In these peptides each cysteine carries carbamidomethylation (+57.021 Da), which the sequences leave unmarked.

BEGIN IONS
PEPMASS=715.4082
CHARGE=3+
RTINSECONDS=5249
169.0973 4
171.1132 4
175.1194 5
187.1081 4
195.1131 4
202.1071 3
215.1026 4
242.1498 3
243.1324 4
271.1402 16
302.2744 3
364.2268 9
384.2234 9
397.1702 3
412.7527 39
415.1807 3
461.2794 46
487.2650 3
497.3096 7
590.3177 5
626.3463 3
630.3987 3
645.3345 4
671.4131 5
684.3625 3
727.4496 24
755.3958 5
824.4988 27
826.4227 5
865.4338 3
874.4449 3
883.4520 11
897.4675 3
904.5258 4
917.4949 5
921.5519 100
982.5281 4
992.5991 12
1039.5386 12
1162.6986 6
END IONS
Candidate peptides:
1. AAQLLEEAGVGLAPPPALSAIR [near certain, 99%]
Mods: none
Calculated monoisotopic mass: 2143.2001 Da
Taxon: Ectocarpus siliculosus
Residues whose order the peaks leave open: A1-Q3, A17-I21
Labelled peaks: y9 921.5519, y9(2+) 461.2794, y8(2+) 412.7527, y8 824.4988, y7 727.4496, b3 271.1402, y10 992.5991, b11 1039.5386, b9 883.4520, b4 384.2234, y7(2+) 364.2268, b5 497.3096, y12 1162.6986, b8 826.4227, y1 175.1194, b7 755.3958, internal PP 195.1131, internal GL 171.1132, b10 982.5281, internal LE 243.1324, internal AP 169.0973, y9-NH3 904.5258, y6 630.3987, b6 626.3463, internal QL 242.1498, b9-H2O 865.4338

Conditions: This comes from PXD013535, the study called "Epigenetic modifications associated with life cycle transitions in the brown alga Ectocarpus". The sample was obtained from Ectocarpus siliculosus. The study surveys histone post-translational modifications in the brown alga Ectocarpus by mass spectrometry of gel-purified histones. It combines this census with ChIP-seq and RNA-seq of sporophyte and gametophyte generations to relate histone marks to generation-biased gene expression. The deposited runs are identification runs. Sample details: strain: Ec32; material: histones from isolated nuclei; extract: acid-extracted histones, SDS-PAGE gel band, protease digest. The sample was digested using trypsin. Spectra from Q Exactive HF-X, fragmentation method HCD.